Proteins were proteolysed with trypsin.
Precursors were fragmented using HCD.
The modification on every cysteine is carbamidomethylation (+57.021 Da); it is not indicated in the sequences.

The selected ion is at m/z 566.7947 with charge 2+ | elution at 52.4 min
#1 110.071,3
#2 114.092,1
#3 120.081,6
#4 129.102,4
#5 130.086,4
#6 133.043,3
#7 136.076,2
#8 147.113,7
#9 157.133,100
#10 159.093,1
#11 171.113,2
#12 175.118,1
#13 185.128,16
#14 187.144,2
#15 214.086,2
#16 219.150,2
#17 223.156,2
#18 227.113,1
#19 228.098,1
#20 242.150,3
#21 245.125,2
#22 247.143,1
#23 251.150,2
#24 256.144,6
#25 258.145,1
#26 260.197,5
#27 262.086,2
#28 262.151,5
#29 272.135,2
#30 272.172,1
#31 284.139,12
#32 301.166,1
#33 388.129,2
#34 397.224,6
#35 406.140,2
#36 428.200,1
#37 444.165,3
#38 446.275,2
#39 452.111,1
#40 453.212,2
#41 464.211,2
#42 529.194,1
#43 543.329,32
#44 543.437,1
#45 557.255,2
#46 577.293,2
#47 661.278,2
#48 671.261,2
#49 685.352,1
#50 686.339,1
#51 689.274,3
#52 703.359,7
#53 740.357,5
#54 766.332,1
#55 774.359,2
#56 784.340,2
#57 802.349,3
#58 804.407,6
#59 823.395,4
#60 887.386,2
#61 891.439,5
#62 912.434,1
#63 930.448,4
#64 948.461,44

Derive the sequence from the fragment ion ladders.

The uncharged mass of the precursor at m/z 566.7947 (2+) is 1131.575 Da.

We read the y series from the C-terminus, starting from water plus a proton (19.018):
y1 147.113: +128.095 = K
y2 260.197: +113.084 = L/I
y3 446.275: +186.078 = W
y4 543.329: +97.054 = P
y5 703.359: +160.030 = C(+57.02)
y6 804.407: +101.048 = T
y7 891.439: +87.032 = S
y8 948.461: +57.022 = G
Final y -> MH+: 184.12 = tentatively A + L/I, order unknown

b fragments, read from the N-terminus, starting with one proton (1.007):
b2 185.128: +184.121 = tentatively A + L/I, order unknown
b3 242.150: +57.022 = G

Together the steps give (184.121 Da)GSTCPWLK, with each open stretch written as its mass. L = Leu or Ile.

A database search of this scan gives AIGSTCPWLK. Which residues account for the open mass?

The gap of 184.121 is AI, calculated 184.121.
Calculated mass 1131.575 Da; observed 1131.575 Da.

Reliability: 99%
Peak identities:
147.113	y1 +K
260.197	y2 +L
446.275	y3 +W
543.329	y4 +P
703.359	y5 +C
804.407	y6 +T
891.439	y7 +S
948.461	y8 +G
185.128	b2 +AI
242.150	b3 +G
129.102	y1-H2O
130.086	y1-NH3
686.339	y5-NH3
930.448	y8-H2O
157.133	a2
171.113	int(IG)
256.144	int(PW-CO)
258.145	int(IGS)
262.086	int(TC)
284.139	int(PW)
397.224	int(PWL)
406.140	int(GSTC)
557.255	int(CPWL)
133.043	immonium C(cam)
159.093	immonium W